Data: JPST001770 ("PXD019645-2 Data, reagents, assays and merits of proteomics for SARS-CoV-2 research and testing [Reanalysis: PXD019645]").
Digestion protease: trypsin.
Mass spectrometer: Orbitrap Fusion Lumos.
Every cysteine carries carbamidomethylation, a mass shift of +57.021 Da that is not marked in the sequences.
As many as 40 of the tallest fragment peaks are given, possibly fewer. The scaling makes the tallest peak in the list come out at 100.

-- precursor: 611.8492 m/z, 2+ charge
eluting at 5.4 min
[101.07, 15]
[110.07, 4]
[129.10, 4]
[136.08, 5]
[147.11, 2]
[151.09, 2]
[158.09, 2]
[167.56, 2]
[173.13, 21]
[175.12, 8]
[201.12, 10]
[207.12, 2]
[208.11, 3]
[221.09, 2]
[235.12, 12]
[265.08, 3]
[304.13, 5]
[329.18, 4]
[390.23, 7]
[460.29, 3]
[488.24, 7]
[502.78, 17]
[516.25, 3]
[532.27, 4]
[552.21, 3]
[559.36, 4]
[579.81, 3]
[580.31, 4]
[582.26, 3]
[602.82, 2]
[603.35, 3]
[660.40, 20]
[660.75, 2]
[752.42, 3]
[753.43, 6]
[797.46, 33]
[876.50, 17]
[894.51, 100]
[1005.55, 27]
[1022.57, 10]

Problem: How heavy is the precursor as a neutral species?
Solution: First m/z − 1.00728, then × 2: 1221.684 Da.

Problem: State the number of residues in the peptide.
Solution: Residue count: 11.

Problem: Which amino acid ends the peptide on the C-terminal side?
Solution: It is arginine (R).

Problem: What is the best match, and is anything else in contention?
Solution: {"TVQPHTVTALR": "confident"}

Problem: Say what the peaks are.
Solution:
  101.07 immonium Q
  110.07 immonium H
  158.09 y(1)-NH3
  173.13 a(2)
  175.12 y(1)
  201.12 b(2)
  207.12 PH-CO internal
  235.12 PH internal
  329.18 b(3)
  390.23 y(7)-H2O++
  460.29 y(4)
  502.78 y(9)-H2O++
  559.36 y(5)
  660.40 y(6)
  797.46 y(7)
  876.50 y(8)-H2O
  894.51 y(8)
  1005.55 y(9)-NH3
  1022.57 y(9)